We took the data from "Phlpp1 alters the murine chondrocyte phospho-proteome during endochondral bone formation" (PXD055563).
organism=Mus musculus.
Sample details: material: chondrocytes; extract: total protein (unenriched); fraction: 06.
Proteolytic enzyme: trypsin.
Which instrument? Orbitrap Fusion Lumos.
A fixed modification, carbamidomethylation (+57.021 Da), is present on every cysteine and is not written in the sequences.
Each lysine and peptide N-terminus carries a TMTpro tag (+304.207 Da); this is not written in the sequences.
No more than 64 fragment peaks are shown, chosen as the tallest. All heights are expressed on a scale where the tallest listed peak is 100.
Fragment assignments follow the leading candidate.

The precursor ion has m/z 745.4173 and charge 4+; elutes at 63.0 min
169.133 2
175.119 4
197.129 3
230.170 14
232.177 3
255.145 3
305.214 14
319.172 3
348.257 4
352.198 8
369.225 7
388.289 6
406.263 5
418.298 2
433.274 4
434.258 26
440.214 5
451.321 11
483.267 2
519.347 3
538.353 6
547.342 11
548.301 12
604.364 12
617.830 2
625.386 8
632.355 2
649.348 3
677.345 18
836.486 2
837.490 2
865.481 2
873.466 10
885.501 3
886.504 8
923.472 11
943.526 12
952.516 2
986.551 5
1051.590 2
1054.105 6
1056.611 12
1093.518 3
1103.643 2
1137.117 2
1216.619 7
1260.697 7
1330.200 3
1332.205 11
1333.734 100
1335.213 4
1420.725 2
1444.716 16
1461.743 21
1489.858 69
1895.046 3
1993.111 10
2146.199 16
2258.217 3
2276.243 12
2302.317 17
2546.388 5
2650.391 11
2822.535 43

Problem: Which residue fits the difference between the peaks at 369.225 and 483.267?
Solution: For a gap of 114.042, the match is asparagine (N), with residue mass 114.043.

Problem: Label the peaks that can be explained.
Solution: 175.12 [y1 +R]; 369.23 [y3 +PP]; 483.27 [y4 +N]; 923.47 [y8]; 1461.74 [y13]; 1993.11 [y15 +VK]; 2302.32 [y18 +PVI]; 2546.39 [y20 +DE]; 433.27 [b1 +Q]; 548.30 [b2 +D]; 677.35 [b3 +E]; 873.47 [b5 +PV]; 986.55 [b6 +I]; 255.15 [y2-NH3]; 352.20 [y3-NH3]; 1216.62 [y11-NH3]; 1444.72 [y13-NH3]; 649.35 [a3]; 305.21 [tag ion]

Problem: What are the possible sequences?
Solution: QDEPVIVKPMPGRPNTQNPPR [0.99]

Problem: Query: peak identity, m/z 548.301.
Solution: That's b2 at m/z 548.301, in other words the first 2 residues (QD), charge 1+.

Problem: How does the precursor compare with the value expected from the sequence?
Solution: The deviation from the calculated m/z of 745.4177 is -0.5 ppm.

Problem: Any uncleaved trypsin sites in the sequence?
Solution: No missed cleavages.